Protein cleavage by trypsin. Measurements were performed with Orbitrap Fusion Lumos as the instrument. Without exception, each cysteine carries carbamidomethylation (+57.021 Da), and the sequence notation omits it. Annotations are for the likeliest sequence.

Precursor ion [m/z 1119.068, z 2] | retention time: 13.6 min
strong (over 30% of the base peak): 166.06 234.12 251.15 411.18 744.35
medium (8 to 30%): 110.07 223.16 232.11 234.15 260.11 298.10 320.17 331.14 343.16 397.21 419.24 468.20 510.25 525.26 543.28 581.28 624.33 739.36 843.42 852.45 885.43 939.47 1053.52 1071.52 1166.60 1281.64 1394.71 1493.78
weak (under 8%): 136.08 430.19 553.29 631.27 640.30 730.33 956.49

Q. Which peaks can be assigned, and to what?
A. Imm-H (110.07) | Imm-Y (136.08) | a2 (223.16) | CV-CO internal (232.11) | y2 (234.15) | b2 (251.15) | CV internal (260.11) | HC internal (298.10) | CVA internal (331.14) | DIN internal (343.16) | y3 (397.21) | b3 (411.18) | DINS internal (430.19) | HCVA internal (468.20) | b4 (510.25) | a5 (553.29) | b5 (581.28) | y5 (624.33) | y6 (739.36) | b6 (744.35) | b7 (843.42) | y7 (852.45) | y8 (939.47) | b8 (956.49) | y9 (1053.52) | b9 (1071.52) | y10 (1166.60) | y11 (1281.64) | y12 (1394.71) | y13 (1493.78)

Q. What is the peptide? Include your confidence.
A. {"IHCVAYVLDINSIDNLYSK": "almost certain"}

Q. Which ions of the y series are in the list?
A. y2, y3, y5, y6, y7, y8, y9, y10, y11, y12 and y13.

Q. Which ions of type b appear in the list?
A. b2, b3, b4, b5, b6, b7, b8 and b9.

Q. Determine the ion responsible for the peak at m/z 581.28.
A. The signal at m/z 581.28 is annotated b5: the first 5 residues (IHCVA), charge 1+.

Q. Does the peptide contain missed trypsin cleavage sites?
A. Missed cleavages: none.